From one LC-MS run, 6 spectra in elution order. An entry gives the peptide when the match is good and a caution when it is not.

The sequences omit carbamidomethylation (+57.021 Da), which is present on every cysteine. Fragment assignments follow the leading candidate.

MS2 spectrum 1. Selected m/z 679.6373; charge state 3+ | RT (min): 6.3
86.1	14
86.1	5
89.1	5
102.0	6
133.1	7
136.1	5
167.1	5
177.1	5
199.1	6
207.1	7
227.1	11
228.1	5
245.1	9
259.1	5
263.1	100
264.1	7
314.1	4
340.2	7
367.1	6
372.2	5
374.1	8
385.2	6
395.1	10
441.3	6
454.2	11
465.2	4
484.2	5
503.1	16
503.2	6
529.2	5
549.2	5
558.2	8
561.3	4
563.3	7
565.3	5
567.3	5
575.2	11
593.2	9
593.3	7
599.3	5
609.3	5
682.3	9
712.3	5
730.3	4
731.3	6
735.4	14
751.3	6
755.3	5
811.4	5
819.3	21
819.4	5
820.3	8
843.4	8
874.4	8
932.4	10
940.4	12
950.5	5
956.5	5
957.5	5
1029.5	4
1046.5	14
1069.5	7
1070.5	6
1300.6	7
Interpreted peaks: none
Rank 1: no peptide assigned

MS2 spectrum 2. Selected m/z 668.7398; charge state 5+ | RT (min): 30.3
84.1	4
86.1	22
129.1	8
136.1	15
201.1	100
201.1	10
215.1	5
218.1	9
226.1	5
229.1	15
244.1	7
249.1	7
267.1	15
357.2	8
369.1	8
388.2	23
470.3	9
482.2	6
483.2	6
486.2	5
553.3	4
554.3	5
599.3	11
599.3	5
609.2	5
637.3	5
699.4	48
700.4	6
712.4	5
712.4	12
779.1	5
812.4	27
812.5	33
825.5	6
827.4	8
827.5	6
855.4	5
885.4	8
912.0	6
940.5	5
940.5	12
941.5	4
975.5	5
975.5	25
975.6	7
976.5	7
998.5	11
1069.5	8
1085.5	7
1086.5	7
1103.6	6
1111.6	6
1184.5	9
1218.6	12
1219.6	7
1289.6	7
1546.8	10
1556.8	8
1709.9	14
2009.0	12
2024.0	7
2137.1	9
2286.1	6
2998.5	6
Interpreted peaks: none
Rank 1: unidentified

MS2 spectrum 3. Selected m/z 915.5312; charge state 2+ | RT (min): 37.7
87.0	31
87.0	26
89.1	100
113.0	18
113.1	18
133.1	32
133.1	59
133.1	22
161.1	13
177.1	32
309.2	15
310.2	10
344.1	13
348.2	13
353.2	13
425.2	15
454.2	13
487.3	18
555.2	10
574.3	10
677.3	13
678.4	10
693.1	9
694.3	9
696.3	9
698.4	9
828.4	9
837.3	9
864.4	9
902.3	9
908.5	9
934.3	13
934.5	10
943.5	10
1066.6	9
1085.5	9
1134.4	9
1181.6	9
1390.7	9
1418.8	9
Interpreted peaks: none
Rank 1: unassigned

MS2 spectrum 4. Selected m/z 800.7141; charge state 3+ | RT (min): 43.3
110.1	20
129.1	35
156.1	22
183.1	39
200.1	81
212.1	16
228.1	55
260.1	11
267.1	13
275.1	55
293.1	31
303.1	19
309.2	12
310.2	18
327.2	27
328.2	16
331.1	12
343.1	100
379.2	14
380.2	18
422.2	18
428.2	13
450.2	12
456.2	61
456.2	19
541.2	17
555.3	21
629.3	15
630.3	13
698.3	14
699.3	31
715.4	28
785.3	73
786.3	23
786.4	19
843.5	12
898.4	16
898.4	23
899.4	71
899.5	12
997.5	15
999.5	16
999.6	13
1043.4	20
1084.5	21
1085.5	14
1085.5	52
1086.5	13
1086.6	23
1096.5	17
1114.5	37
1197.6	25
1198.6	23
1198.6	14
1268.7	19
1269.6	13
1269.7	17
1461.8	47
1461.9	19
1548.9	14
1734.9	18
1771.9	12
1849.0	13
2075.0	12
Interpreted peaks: none
Rank 1: none found

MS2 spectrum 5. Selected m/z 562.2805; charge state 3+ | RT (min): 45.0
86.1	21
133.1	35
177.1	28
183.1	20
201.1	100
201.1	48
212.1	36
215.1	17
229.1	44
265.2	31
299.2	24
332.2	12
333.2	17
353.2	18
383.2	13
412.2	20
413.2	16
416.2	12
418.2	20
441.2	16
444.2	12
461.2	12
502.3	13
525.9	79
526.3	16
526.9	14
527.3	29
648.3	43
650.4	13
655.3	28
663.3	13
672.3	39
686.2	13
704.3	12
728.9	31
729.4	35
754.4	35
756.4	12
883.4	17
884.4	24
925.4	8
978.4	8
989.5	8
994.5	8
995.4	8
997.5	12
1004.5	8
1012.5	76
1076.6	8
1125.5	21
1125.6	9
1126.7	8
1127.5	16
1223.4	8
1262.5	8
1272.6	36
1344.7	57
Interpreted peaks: none
Rank 1: no reliable match

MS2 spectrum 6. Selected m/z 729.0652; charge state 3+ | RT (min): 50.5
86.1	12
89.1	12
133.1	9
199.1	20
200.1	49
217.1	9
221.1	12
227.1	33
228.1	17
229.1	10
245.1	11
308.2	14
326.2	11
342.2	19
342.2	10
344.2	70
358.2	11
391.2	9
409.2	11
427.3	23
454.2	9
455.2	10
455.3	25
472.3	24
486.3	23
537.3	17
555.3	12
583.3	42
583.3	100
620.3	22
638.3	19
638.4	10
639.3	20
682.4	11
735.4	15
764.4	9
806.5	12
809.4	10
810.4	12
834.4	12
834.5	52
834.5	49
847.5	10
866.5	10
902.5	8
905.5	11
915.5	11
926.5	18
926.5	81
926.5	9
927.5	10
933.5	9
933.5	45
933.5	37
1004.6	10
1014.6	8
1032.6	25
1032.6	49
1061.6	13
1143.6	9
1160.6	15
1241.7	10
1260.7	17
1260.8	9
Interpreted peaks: none
Rank 1: none found

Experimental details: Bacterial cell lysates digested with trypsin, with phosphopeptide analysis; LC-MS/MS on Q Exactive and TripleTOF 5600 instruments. Protease: trypsin. Low-resolution MS/MS; allow 0.5 m/z on fragment masses.